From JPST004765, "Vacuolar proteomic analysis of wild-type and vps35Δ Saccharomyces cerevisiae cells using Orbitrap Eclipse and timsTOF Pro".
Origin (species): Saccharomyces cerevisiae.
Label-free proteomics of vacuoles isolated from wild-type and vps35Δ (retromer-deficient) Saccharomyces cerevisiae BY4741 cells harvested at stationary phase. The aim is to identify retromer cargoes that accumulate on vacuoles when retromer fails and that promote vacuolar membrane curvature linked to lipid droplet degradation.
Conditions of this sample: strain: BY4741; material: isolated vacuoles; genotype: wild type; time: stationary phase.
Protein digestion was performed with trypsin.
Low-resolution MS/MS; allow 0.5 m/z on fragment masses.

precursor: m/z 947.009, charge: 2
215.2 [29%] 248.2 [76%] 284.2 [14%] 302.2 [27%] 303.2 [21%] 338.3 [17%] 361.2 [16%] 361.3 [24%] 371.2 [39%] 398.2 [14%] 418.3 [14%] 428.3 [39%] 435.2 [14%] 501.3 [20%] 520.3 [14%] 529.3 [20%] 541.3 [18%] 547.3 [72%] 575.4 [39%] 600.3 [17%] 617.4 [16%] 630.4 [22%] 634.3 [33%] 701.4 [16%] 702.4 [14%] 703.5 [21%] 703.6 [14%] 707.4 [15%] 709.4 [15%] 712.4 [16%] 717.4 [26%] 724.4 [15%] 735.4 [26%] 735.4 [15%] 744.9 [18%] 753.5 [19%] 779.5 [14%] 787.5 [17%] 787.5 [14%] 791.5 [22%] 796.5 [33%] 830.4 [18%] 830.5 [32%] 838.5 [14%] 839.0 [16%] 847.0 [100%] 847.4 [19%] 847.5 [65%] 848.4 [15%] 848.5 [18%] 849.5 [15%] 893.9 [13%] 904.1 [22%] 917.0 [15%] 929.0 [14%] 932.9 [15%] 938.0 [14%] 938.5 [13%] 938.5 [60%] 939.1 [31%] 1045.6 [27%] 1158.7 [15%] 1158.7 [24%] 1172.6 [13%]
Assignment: SITSGTSTINDLQTLITK [0.99]
Mods: none
Formula: C80H141N21O31
Calculated monoisotopic mass: 1892.0102 Da
Matched intensity: 50%
Bond coverage: 11 of 17
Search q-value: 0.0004
Species: Saccharomyces cerevisiae
Precursor neutral mass: 1892.003 Da
Peptide ends: one end was not made by the enzyme
Residues whose order the peaks leave open: S1-I2, S4-G5, N10-L12, T14-L15, T17-K18
Peaks accounted for:
215.2 [29%] [none] 248.2 [76%] [y2] 284.2 [14%] [b3-H2O] 302.2 [27%] [b3] 303.2 [21%] [none] 338.3 [17%] [none] 361.2 [16%] [none] 361.3 [24%] [y3] 371.2 [39%] [b4-H2O] 398.2 [14%] [none] 418.3 [14%] [a5] 428.3 [39%] [b5-H2O] 435.2 [14%] [none] 501.3 [20%] [none] 520.3 [14%] [none] 529.3 [20%] [b6-H2O] 541.3 [18%] [none] 547.3 [72%] [b6] 575.4 [39%] [y5] 600.3 [17%] [none] 617.4 [16%] [none] 630.4 [22%] [y11++] 634.3 [33%] [b7] 701.4 [16%] [none] 702.4 [14%] [none] 703.5 [21%] [y6] 703.6 [14%] [none] 707.4 [15%] [a8] 709.4 [15%] [none] 712.4 [16%] [none] 717.4 [26%] [b8-H2O] 724.4 [15%] [y13++] 735.4 [26%] [b8] 735.4 [15%] [none] 744.9 [18%] [none] 753.5 [19%] [none] 779.5 [14%] [none] 787.5 [17%] [none] 787.5 [14%] [none] 791.5 [22%] [none] 796.5 [33%] [y15++] 830.4 [18%] [none] 830.5 [32%] [b9-H2O] 838.5 [14%] [none] 839.0 [16%] [none] 847.0 [100%] [y16++] 847.4 [19%] [none] 847.5 [65%] [none] 848.4 [15%] [none] 848.5 [18%] [none] 849.5 [15%] [none] 893.9 [13%] [none] 904.1 [22%] [none] 917.0 [15%] [none] 929.0 [14%] [none] 932.9 [15%] [none] 938.0 [14%] [prec-H2O++] 938.5 [13%] [none] 938.5 [60%] [none] 939.1 [31%] [none] 1045.6 [27%] [y9] 1158.7 [15%] [none] 1158.7 [24%] [y10] 1172.6 [13%] [b12-H2O]